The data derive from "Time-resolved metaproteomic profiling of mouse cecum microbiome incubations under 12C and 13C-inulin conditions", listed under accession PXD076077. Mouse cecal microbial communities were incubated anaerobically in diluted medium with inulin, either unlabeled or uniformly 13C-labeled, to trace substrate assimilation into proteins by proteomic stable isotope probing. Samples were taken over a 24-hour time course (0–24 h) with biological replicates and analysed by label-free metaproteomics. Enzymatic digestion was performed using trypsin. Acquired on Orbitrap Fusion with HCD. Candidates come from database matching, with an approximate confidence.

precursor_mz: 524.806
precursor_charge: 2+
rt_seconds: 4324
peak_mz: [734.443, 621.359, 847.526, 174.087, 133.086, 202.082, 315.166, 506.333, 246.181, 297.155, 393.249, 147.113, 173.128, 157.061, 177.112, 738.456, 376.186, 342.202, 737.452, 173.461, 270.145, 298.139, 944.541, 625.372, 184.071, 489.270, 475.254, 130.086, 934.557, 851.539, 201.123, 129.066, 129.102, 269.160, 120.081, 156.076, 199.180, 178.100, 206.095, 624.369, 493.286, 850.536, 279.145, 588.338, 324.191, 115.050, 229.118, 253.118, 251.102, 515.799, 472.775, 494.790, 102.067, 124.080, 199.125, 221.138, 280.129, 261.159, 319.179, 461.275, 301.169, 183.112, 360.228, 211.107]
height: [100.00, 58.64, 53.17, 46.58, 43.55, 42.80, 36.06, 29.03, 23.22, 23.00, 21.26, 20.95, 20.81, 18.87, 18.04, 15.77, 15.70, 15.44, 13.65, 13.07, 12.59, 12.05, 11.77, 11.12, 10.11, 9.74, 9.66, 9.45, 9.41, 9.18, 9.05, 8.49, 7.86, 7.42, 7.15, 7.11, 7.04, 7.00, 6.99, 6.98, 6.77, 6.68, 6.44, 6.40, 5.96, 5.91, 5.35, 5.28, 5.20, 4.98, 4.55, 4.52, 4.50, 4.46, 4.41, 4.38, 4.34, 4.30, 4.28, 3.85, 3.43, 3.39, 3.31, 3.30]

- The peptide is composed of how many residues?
  Peptide length = 9 residues.

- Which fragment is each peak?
  y(1)	147.11
y(2)	246.18
y(3)	393.25
y(4)	506.33
y(5)	621.36
y(6)	734.44
y(7)	847.53
y(8)	934.56
b(2)	202.08
b(3)	315.17
y(1)-18	129.10
y(1)-17	130.09
b(2)-18	184.07
b(3)-18	297.16
b(3)-17	298.14
a(2)	174.09
parent-18^2	515.80
internal SL-28	173.13
internal SL-18	183.11
internal SL	201.12
internal ID	229.12
internal LF	261.16
internal LID	342.20
internal LFV	360.23
internal DLF	376.19
internal DLFV	475.25
internal IDLF	489.27
imm(F)	120.08

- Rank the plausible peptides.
  NSLIDLFVK (0.99)